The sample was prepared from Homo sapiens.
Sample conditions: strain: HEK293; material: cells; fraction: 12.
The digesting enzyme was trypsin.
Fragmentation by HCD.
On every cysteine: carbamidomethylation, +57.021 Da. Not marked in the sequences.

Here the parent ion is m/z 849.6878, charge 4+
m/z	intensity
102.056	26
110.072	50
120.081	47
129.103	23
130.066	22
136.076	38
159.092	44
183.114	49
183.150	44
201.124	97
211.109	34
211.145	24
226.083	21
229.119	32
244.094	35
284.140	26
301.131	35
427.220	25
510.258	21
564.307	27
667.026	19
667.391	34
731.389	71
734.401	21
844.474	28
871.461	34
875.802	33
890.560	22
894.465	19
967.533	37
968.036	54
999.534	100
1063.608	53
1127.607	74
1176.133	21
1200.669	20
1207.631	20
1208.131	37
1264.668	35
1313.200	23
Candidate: EVENWNPLTDTVPIHSWIHPWLPLM(ox)QAR
Probability: 90%
Other possibilities: none close
Mods: oxidation on M25
Theoretical neutral mass: 3394.6921 Da
Matched intensity: 76%
Protein match: Tuftelin-interacting protein 11 (TFIP11, Q9UBB9)
Taxon: Homo sapiens
Order taken from the database: E1-V2, E3-L8, T9-V12, P13-I14, H15-I18, P20-W21, P23-R28
Interpreted peaks:
mz,ion
102.06,a1
110.07,immonium H
159.09,immonium W
183.15,internal PL-CO
201.12,a2
211.11,b2-H2O
211.15,internal PL
226.08,internal EN-H2O
229.12,b2
244.09,internal EN
284.14,internal PW
301.13,internal NW
427.22,internal PLTD
564.31,y9++
667.39,y6-CH4SO
731.39,y6
734.40,internal PIHSWI
844.47,y7
894.47,y14++
967.53,y16-CH4SO++
968.04,y16-CH4SO++ isotope
999.53,y16++
1063.61,y9-CH4SO
1127.61,y9
1200.67,y10-CH4SO
1207.63,y20++
1208.13,y20++ isotope
1264.67,y10